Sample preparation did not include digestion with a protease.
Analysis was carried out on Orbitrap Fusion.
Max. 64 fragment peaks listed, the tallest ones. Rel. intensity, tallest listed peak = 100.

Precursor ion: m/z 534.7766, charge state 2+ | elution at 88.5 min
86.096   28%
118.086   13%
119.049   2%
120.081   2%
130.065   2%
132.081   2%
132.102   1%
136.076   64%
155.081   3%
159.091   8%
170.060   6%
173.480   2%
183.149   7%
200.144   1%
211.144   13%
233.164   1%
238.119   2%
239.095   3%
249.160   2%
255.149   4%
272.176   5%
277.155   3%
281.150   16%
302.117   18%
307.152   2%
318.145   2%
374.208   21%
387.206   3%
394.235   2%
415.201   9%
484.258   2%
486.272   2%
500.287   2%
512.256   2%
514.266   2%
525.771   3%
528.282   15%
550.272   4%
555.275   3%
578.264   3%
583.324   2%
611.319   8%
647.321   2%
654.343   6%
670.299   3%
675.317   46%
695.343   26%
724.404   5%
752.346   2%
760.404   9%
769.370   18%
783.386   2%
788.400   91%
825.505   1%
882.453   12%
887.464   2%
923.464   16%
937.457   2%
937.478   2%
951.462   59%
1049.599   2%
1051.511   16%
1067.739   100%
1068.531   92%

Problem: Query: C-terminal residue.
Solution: That is valine (V).

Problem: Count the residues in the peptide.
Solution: Length: 9 residues.

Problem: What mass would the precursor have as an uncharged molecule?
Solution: 1067.539 Da = 2 × (m/z − 1.00728).

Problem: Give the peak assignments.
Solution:
ion	m/z
y1	118.086
y2	281.150
y3	394.235
y6	695.343
b2	211.144
b3	374.208
b5	528.282
b6	675.317
b7	788.400
b8	951.462
b6-CH4SO	611.319
b7-CH4SO	724.404
b8-CH4SO	887.464
a2	183.149
a5	500.287
a6	647.321
a7	760.404
a8	923.464
precursor-H2O++	525.771
int(PG)	155.081
int(LY-CO)	249.160
int(LY)	277.155
int(PGM[Oxidation])	302.117
int(YPG)	318.145
int(PGM[Oxidation]L)	415.201
int(PGM[Oxidation]LY)	578.264
immonium L/I	86.096
immonium Y	136.076

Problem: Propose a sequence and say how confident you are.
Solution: PLYPGM[Oxidation]LYV (very high)

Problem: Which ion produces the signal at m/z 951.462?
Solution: The peak at m/z 951.462 is assigned to b8, which represents the first 8 residues (PLYPGMLY), charge 1+.